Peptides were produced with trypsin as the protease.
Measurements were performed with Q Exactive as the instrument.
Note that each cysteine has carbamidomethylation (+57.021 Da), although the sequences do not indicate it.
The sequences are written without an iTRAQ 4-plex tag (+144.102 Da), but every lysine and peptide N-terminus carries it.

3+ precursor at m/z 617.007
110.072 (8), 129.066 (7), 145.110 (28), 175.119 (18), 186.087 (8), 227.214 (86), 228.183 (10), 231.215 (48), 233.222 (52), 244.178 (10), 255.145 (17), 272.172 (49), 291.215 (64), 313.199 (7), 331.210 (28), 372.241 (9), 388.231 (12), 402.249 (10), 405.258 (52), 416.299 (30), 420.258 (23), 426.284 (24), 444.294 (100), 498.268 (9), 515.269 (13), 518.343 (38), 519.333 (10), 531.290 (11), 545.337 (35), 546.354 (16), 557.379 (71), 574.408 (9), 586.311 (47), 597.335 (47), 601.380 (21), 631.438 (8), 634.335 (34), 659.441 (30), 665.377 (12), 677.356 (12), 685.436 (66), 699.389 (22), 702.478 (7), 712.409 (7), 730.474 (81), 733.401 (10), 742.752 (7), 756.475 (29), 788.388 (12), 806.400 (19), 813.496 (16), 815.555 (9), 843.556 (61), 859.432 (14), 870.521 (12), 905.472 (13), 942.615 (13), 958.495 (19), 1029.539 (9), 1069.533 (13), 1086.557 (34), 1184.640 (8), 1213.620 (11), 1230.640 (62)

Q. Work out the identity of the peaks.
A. 145.110 intact tag; 186.087 internal AGG; 244.178 b1+; 291.215 y1+; 313.199 b2-H2O+; 331.210 b2+; 388.231 y2-NH3+; 405.258 y2+; 416.299 a3+; 426.284 b3-H2O+; 444.294 b3+; 518.343 y3+; 557.379 b4+; 601.380 y4-CH4SO+; 665.377 y4+; 685.436 b5+; 756.475 b6+; 813.496 b7+; 870.521 b8+; 1029.539 y9-CH4SO+; 1184.640 b11+

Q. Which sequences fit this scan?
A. VSIIQAGGANEM(ox)LNK
Reliability: almost certain

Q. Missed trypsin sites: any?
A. Missed sites: 0.

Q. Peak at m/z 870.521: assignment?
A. The annotation at m/z 870.521 is b8+, which stands for the first 8 residues (VSIIQAGG), charge 1+.